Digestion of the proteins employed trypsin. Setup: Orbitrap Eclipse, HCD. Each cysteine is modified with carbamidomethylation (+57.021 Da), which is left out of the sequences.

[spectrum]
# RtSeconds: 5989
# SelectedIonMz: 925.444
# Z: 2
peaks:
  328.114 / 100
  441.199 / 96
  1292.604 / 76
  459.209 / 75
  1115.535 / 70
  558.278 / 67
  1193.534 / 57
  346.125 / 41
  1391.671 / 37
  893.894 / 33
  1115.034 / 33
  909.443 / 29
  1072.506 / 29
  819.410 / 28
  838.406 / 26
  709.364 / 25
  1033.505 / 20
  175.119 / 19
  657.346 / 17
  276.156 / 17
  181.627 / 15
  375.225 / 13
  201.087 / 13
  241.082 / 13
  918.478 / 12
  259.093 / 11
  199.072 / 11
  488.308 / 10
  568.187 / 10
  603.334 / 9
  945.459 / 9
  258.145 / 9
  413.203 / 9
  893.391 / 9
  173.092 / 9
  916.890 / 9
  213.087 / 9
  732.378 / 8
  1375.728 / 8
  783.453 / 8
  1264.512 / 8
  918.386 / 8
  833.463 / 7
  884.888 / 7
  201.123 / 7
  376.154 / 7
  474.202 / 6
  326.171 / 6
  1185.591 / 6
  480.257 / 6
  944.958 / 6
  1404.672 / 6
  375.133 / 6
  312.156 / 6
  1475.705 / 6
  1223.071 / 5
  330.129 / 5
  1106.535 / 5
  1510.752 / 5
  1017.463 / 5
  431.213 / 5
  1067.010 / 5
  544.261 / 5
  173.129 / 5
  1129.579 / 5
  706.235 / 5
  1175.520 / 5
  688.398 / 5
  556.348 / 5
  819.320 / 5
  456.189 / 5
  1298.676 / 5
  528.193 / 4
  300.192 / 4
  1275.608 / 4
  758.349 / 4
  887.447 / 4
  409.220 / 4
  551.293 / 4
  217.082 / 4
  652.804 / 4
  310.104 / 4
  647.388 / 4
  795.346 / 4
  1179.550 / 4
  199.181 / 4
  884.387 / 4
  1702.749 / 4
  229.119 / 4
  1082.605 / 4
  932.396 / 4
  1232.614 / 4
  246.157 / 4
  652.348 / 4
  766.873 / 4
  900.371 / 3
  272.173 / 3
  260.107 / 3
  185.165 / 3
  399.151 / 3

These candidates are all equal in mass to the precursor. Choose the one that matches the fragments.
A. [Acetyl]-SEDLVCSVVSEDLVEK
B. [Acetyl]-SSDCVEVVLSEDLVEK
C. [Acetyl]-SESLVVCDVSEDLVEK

(C)

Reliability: confident
Labelled peaks: internal-SL-CO at 173.129, internal-ES-H2O at 199.072, internal-SL at 201.123, internal-ES at 217.082, internal-DL at 229.119, b2-H2O at 241.082, y2-H2O at 258.145, b2 at 259.093, internal-VC at 260.107, y2 at 276.156, internal-SLV at 300.192, b3-H2O at 328.114, b3 at 346.125, internal-VCD at 375.133, y3 at 375.225, a4 at 431.213, b4-H2O at 441.199, b4 at 459.209, internal-VVCD at 474.202, y4 at 488.308, b5 at 558.278, y5 at 603.334, b6 at 657.346, y6 at 732.378, y7 at 819.410, y8 at 918.478, b8 at 932.396, y9 at 1033.505, y10-H2O at 1175.520, y10 at 1193.534, y11 at 1292.604, y12 at 1391.671